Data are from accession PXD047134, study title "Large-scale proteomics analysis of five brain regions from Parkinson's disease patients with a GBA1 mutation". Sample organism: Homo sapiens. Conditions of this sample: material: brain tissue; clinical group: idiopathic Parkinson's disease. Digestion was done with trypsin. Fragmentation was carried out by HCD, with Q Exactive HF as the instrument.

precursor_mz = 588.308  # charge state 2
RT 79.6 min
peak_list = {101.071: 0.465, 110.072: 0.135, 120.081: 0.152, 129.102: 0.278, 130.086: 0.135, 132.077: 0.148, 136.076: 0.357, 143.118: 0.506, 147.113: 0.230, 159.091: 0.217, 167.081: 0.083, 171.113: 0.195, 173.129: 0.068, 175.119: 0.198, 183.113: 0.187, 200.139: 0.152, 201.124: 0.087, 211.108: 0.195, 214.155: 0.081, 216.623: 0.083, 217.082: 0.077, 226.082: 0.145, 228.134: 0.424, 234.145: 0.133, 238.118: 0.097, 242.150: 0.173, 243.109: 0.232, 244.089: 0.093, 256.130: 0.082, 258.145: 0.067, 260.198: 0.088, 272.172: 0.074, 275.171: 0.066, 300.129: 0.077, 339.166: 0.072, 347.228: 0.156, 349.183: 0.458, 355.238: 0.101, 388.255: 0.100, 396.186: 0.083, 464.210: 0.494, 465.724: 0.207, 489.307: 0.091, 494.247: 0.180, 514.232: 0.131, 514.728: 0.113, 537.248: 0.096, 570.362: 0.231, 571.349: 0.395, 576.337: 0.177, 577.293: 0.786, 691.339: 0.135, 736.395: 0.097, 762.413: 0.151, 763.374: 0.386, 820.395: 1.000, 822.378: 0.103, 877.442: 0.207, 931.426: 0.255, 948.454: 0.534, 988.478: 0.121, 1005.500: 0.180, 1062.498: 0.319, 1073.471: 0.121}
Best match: AVQDWSTQIK
Match confidence: 99%
Alternatives: -
Modifications: none
Calculated monoisotopic mass: 1174.5982 Da
Bonds covered: 8 of 9
Cleavage: one end was not made by the enzyme
Assigned peaks: 147.113: y1 | 260.198: y2 | 388.255: y3 | 489.307: y4 | 576.337: y5 | 762.413: y6 | 877.442: y7 | 1005.500: y8 | 171.113: b2 | 129.102: y1-H2O | 130.086: y1-NH3 | 988.478: y8-NH3 | 494.247: y8-H2O 2+ | 396.186: b4-H2O | 143.118: a2 | 101.071: imm. Q | 159.091: imm. W